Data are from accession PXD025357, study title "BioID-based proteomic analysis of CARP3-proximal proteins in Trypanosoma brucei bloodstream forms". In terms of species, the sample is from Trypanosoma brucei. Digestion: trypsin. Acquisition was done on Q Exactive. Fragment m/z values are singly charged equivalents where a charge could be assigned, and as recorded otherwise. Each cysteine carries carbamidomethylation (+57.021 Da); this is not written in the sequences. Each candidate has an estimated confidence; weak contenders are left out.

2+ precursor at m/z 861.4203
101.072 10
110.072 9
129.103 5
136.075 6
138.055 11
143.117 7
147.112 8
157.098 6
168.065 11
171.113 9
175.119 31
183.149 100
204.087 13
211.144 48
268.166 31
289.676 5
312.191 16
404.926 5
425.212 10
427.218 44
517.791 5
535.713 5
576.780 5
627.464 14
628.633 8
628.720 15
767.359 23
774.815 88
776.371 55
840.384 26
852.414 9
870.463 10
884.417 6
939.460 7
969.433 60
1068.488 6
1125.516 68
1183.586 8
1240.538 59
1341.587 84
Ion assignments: internal GV-28 (129.103) | Y immonium (136.075) | a2 (143.117) | internal GV (157.098) | b2 (171.113) | y1 (175.119) | internal PI-28 (183.149) | internal PI (211.144) | b3 (268.166) | internal PIT (312.191) | y3 (425.212) | internal PITD (427.218) | y14-18^2+ (767.359) | y14^2+ (776.371) | y7 (840.384) | parent-18^2+ (852.414) | y8 (969.433) | y9 (1068.488) | y10 (1125.516) | y11 (1240.538) | y12 (1341.587)
Peptide candidates:
1. VAPITDGVENATESYR [99%]
Molecular formula: C73H116N20O28
Theoretical neutral mass: 1720.8268 Da
Error: -0.4 ppm
Share of listed intensity explained: 74%
Bond coverage: 10 of 15
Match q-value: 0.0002
Organism: Trypanosoma brucei
Precursor neutral mass: 1720.826 Da
Order taken from the database: V1-A2, N10-E13, S14-Y15